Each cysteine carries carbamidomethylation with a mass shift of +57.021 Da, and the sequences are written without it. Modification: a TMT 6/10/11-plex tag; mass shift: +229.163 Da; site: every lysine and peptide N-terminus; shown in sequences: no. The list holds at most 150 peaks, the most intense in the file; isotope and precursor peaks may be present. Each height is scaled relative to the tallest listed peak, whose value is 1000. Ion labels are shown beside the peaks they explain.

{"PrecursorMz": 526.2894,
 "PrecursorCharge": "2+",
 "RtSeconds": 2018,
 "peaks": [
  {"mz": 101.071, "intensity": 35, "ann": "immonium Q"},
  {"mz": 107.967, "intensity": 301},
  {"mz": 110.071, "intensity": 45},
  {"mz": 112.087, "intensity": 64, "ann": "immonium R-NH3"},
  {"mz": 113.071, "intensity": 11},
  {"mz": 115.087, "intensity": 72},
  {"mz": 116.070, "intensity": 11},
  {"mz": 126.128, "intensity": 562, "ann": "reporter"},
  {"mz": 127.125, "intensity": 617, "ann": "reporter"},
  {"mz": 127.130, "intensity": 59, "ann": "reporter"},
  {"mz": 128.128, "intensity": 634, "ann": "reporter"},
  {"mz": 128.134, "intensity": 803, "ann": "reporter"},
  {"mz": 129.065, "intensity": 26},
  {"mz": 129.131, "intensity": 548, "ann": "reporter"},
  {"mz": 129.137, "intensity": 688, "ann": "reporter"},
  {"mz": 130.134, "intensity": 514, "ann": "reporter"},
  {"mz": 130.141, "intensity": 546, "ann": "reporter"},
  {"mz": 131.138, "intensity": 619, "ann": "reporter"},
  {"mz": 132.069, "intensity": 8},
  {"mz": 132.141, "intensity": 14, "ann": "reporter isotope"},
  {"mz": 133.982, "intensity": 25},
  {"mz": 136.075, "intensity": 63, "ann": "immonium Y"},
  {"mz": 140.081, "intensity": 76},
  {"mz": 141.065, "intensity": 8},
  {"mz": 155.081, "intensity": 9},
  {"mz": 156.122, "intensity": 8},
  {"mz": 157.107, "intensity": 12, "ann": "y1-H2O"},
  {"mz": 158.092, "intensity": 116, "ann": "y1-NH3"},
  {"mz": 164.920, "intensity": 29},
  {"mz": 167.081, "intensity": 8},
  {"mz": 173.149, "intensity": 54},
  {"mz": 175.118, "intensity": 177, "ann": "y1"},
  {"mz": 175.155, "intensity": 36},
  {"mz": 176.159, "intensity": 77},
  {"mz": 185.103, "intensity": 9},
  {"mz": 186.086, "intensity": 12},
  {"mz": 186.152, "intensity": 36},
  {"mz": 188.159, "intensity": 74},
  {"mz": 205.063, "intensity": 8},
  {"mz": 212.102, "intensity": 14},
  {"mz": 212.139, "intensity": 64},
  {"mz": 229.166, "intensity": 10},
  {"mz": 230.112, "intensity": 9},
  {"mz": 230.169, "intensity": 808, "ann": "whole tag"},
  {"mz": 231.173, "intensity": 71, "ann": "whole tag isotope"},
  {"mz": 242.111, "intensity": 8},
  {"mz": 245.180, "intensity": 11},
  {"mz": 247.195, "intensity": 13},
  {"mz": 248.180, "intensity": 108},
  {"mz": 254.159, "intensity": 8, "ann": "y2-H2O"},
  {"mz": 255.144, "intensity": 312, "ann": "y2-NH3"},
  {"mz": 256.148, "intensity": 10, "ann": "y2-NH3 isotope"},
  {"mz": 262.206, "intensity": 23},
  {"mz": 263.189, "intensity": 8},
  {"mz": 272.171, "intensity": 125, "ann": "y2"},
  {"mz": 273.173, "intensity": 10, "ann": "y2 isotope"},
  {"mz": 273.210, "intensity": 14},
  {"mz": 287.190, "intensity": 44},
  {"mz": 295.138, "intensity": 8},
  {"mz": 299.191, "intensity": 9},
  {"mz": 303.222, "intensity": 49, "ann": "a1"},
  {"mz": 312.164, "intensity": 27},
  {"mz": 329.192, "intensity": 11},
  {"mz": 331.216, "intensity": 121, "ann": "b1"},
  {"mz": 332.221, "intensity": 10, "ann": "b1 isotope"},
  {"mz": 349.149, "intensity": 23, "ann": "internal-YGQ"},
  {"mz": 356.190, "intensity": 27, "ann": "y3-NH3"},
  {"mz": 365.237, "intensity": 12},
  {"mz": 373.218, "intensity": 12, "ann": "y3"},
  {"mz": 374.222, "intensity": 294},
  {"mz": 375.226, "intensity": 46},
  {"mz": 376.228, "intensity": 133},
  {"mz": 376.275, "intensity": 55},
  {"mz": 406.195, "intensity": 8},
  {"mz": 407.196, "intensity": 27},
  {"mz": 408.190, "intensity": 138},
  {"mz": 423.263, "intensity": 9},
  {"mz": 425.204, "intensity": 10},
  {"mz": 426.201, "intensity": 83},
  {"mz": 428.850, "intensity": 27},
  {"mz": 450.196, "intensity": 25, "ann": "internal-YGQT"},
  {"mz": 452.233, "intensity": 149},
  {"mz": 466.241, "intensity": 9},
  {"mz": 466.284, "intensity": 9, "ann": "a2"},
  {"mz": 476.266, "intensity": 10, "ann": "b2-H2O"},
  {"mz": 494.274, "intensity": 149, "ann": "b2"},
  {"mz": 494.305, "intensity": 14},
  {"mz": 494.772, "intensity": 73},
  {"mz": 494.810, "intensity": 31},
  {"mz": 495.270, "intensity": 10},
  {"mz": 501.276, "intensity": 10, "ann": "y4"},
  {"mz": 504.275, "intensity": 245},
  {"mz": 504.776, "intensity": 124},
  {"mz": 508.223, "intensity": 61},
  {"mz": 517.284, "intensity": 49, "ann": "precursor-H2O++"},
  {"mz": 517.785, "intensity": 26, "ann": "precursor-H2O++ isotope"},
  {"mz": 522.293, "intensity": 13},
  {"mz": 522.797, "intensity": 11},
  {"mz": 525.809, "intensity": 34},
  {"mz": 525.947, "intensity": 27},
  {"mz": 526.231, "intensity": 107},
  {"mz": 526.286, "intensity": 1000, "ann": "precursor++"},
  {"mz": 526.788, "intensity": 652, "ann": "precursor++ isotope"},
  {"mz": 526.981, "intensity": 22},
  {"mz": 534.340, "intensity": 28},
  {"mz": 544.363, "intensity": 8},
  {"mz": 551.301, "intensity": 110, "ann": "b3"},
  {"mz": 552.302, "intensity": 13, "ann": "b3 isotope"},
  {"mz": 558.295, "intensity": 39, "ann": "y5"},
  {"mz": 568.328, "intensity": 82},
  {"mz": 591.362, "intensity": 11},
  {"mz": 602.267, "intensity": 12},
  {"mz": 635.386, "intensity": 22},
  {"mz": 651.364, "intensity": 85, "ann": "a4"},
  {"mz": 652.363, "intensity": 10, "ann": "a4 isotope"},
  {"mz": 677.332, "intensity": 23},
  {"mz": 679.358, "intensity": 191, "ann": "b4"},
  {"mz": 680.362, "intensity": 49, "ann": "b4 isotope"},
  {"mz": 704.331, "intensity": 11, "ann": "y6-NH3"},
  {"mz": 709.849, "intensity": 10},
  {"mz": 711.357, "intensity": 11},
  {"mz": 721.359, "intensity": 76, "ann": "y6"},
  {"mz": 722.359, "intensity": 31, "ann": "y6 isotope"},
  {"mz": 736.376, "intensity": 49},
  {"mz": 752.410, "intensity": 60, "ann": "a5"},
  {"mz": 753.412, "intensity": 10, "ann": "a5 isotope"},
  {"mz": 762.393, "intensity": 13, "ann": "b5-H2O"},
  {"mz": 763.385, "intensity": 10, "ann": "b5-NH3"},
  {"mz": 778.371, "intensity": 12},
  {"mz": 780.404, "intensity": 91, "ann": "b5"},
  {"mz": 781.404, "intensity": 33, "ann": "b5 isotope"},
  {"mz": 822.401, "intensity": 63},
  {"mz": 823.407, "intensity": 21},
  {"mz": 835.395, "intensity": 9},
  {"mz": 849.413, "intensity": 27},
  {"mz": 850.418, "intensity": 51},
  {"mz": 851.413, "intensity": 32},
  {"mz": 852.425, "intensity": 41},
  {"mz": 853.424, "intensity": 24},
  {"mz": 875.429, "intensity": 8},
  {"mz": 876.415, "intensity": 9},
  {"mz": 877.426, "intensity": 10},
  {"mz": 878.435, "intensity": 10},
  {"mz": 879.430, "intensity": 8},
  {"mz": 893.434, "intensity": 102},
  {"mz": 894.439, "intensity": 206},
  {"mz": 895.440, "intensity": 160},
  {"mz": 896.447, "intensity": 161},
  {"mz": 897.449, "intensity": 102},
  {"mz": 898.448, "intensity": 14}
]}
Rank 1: TYGQTPR, near certain, 99%
Formula: C43[13C]4H75N12[15N]O14
Monoisotopic mass: 1050.5661 Da
Precursor error: -1.8 ppm
Cleavages seen: 6 of 6
Residues the ladder does not order: none

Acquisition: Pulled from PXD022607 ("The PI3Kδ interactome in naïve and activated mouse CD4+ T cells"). The sample was sourced from Mus musculus. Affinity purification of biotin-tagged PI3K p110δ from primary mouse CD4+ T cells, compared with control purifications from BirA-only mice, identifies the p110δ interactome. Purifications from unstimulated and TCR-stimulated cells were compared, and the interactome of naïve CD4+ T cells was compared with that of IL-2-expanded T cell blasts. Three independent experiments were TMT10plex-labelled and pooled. Streptavidin pull-down of p110δ-AviTag or control from lysates; in-gel trypsin digestion; TMT10plex labelling; high-pH reversed-phase fractionation; nLC-MS/MS on Q Exactive Plus with HCD. Conditions of this sample: material: CD4+ T cell blasts; extract: streptavidin affinity purification; mixed: p110δ-AviTag vs control pull-down, unstimulated vs TCR-stimulated. The enzyme used for digestion was trypsin. Mass spectrometer: Q Exactive Plus. Fragmentation method: HCD.